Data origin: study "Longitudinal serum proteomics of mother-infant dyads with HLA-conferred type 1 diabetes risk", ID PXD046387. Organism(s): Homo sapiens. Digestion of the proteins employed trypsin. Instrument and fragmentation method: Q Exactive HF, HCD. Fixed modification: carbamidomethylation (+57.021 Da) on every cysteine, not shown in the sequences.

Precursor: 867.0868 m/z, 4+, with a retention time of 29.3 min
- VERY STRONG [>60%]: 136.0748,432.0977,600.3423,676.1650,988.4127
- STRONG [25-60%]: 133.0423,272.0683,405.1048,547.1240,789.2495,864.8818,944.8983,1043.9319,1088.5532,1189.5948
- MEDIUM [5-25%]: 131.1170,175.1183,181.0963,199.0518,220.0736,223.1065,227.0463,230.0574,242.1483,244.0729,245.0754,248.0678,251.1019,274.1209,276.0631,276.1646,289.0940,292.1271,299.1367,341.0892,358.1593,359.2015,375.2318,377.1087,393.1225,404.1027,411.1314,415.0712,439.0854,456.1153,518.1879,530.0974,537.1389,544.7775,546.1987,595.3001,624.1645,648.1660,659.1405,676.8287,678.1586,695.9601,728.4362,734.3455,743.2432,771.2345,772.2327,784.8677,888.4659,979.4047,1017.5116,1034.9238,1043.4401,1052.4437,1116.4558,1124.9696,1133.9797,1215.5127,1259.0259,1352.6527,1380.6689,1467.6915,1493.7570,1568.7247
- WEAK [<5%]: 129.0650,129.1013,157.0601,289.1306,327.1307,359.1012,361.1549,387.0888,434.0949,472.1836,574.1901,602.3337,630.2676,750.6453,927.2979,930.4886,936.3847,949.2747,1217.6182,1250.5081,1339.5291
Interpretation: CQ(-nh3)CDELCSYYQSCCTDYTAECKPQVTR (favoured)
Precursor neutral mass: 3464.318 Da
Assigned peaks:
a_1: 133.04
immonium Y: 136.07
y_1: 175.12
int. CS-CO: 220.07
int. SY-CO: 223.11
int. CS-H2O: 230.06
a_2: 244.07
int. DE: 245.08
int. CS: 248.07
int. SY: 251.10
b_2: 272.07
int. LC: 274.12
int. CD: 276.06
y_2: 276.16
int. CK: 289.13
int. YQ: 292.13
int. YY-CO: 299.14
int. YY: 327.13
int. DEL: 358.16
int. CTD-H2O: 359.10
int. LCS: 361.15
y_3: 375.23
int. CTD: 377.11
int. CSY-H2O: 393.12
a_3: 404.10
int. CDE: 405.10
int. CSY: 411.13
b_3-NH3: 415.07
b_3: 432.10
int. CDEL: 518.19
b_4-NH3: 530.10
int. CCTD: 537.14
y_9^2: 544.78
b_4: 547.12
int. CSYY: 574.19
y_10^2: 595.30
y_5: 600.34
y_15^3: 630.27
b_5-NH3: 659.14
b_5: 676.17
y_11^2: 676.83
y_6: 728.44
y_12^2: 734.35
b_6-H2O: 771.23
b_6-H2O isotope: 772.23
y_13^2: 784.87
b_6: 789.25
y_14^2: 864.88
y_7: 888.47
y_15-NH3^2: 936.38
y_15^2: 944.90
b_7: 949.27
y_16-H2O^2: 979.40
y_16^2: 988.41
y_8: 1017.51
y_17-H2O^2: 1043.44
y_17-NH3^2: 1043.93
y_17^2: 1052.44
y_9: 1088.55
y_18-H2O^2: 1124.97
y_18^2: 1133.98
y_10: 1189.59
y_19^2: 1215.51
y_20-NH3^2: 1250.51
y_20^2: 1259.03
y_11: 1352.65
y_12: 1467.69
y_13: 1568.72